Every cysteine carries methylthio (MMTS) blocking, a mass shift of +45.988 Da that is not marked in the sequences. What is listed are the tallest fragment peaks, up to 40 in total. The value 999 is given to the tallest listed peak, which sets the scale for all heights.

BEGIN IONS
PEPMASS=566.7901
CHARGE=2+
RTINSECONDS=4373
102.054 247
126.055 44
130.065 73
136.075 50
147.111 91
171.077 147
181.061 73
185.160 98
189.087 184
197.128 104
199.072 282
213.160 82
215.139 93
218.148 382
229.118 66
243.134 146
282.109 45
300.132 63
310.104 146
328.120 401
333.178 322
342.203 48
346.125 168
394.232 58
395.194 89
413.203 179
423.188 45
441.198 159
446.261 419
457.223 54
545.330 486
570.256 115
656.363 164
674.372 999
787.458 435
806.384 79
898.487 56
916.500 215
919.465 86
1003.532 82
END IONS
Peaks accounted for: [(102.054, "a1"), (147.111, "y1"), (189.087, "a2"), (199.072, "b2-18"), (213.160, "internal VL"), (215.139, "internal EI-28"), (218.148, "y2"), (229.118, "internal EV"), (243.134, "internal EI"), (333.178, "y3"), (342.203, "internal IEV"), (346.125, "b3"), (394.232, "y7^2+"), (441.198, "b4-18"), (446.261, "y4"), (545.330, "y5"), (656.363, "y6-18"), (674.372, "y6"), (787.458, "y7"), (898.487, "y8-18"), (916.500, "y8"), (1003.532, "y9")]
Ranked matches:
1. ESEIEVLDAK (high)
Modifications: none
Calculated monoisotopic mass: 1131.5659 Da
Precursor mass error: -0.3 ppm
Cleavages seen: 9 of 9
Protein match: DUF4794 domain-containing protein (HPBE_LOCUS426, A0A183F2Q1)
Stretches of unproven order: none

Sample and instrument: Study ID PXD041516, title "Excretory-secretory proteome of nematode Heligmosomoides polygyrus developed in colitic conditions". The sample is from Heligmosomoides polygyrus bakeri. Recorded for this sample: material: excretory-secretory products; time: L4 stage (6 days post infection). The digesting enzyme was trypsin. The mass spectrometer was LTQ Orbitrap Elite.